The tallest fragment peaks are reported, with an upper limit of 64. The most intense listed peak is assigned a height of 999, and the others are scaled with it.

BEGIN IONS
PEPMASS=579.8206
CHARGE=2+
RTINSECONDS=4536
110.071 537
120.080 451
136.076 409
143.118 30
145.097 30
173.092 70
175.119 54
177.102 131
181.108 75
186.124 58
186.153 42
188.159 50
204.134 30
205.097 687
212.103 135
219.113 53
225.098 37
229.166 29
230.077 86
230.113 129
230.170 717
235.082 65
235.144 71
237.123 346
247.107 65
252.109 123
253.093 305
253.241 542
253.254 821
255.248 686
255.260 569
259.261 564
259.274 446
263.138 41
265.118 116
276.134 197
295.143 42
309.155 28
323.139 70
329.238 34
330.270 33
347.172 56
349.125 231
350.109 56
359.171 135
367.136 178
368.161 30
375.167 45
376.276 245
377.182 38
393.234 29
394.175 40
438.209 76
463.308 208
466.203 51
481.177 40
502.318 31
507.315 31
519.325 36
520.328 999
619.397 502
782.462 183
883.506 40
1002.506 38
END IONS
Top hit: FGATYVGSK[TMT6plex]
Conf.: 99%
PTMs: a TMT 6/10/11-plex tag on K9 | Chemical formula: C51[13C]4H84N11[15N]O15 | Calculated mass: 1157.6284 Da | Explained intensity: 43% | From protein: Mitochondrial import receptor subunit TOM40 (MGAL_10B074369, A0A8B6EVJ7) | Location: 103-111 | Measured neutral mass: 1157.627 Da | Stretches of unproven order: F1-G2
Assignments: imm(F) = 120.080, imm(Y) = 136.076, a2+ = 177.102, b2+ = 205.097, internal-GAT-H2O = 212.103, internal-GAT = 230.113, whole tag = 230.170, b3+ = 276.134, b4-H2O+ = 359.171, y1+ = 376.276, b4+ = 377.182, y2+ = 463.308, y3-H2O+ = 502.318, y3+ = 520.328, y4+ = 619.397, y5+ = 782.462, y6+ = 883.506

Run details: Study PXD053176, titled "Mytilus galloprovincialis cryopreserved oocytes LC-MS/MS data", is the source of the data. Organism: Mytilus galloprovincialis. Sample conditions: material: oocytes; multiplexed conditions: seawater control, DMSO 1.5 M, ethylene glycol 1.5 M, each cryoprotectant with flash freezing or monitored slow freezing; fraction: 3. Cleavage enzyme: trypsin. Tandem mass spectra were obtained on LTQ Orbitrap Elite.